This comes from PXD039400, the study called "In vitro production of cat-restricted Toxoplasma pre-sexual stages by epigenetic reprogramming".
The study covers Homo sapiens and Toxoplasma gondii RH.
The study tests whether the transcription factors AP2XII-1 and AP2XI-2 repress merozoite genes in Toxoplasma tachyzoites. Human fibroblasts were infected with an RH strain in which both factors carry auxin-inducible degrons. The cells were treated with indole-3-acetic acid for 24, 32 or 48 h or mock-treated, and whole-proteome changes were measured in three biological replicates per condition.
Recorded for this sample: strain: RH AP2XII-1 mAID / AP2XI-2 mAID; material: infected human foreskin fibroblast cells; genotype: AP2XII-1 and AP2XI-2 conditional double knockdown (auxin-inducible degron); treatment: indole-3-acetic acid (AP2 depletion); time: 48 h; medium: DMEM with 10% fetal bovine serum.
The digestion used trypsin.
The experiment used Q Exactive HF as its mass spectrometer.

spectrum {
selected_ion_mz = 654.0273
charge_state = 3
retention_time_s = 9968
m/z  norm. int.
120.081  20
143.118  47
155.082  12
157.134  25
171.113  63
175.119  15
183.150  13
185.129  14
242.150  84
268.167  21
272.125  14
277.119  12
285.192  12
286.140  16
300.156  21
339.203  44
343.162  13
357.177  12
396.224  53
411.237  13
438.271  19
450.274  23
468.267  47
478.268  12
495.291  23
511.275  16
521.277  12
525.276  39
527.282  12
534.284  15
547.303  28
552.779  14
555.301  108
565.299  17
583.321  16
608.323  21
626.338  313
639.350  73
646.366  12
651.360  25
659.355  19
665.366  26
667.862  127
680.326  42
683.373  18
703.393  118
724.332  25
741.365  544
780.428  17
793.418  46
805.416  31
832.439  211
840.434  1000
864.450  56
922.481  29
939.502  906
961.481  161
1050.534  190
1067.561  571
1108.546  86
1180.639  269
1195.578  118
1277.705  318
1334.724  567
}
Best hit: AVALDGVGPLQVVDASGHVR (firm)
Mods: none | Chemical formula: C85H142N26O27 | Theoretical neutral mass: 1959.0538 Da | Share of listed intensity explained: 83% | Protein's organism: Toxoplasma gondii | Measured neutral mass: 1959.060 Da
Fragment matches: a2 143.118, GP internal 155.082, AL-28 internal 157.134, b2 171.113, y1 175.119, AL internal 185.129, b3 242.150, GPL internal 268.167, DGV internal 272.125, LDG internal 286.140, ALD internal 300.156, PLQ internal 339.203, ALDG internal 357.177, GPLQ internal 396.224, PLQV internal 438.271, y4 468.267, y10-18^2 525.276, b6 527.282, y10^2 534.284, y5 555.301, y6-18 608.323, y6 626.338, y12^2 639.350, y13-17^2 659.355, b8-18 665.366, y13^2 667.862, b8 683.373, y7-17 724.332, y7 741.365, b9 780.428, y8 840.434, y9-17 922.481, y9 939.502, y10-17 1050.534, y10 1067.561, y11 1180.639, y12 1277.705, b14 1334.724